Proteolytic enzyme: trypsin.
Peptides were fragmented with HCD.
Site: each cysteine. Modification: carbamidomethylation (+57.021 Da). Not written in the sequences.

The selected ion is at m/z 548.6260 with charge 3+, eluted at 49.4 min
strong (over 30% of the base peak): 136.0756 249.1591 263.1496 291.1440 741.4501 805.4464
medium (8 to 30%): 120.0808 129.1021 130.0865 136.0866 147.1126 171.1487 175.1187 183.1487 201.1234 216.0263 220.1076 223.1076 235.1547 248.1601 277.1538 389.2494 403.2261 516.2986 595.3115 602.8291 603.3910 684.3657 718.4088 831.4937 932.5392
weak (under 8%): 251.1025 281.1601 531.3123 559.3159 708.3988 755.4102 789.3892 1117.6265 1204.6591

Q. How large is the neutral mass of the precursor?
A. Using (m/z − 1.00728) × 3, the mass is 1642.856 Da.

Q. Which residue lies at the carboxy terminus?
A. Lysine, symbol K.

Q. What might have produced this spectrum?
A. YLYSGQTLDTLGGKK - 0.99

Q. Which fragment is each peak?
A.
129.1021  y1-H2O
130.0865  y1-NH3
136.0756  immonium Y
147.1126  y1
223.1076  internal YS-CO
249.1591  a2
251.1025  internal YS
277.1538  b2
389.2494  y4
559.3159  y11++
602.8291  y12++
603.3910  y6
684.3657  y13++
718.4088  y7
831.4937  y8
932.5392  y9
1117.6265  y11
1204.6591  y12

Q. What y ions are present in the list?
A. y1, y4, y6, y7, y8, y9, y11, y12 and y13.

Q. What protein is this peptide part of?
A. Transforming growth factor-beta-induced protein ig-h3 (Tgfbi, P82198), residues 448 to 462.

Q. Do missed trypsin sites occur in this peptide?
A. Number missed: 1, directly after K14.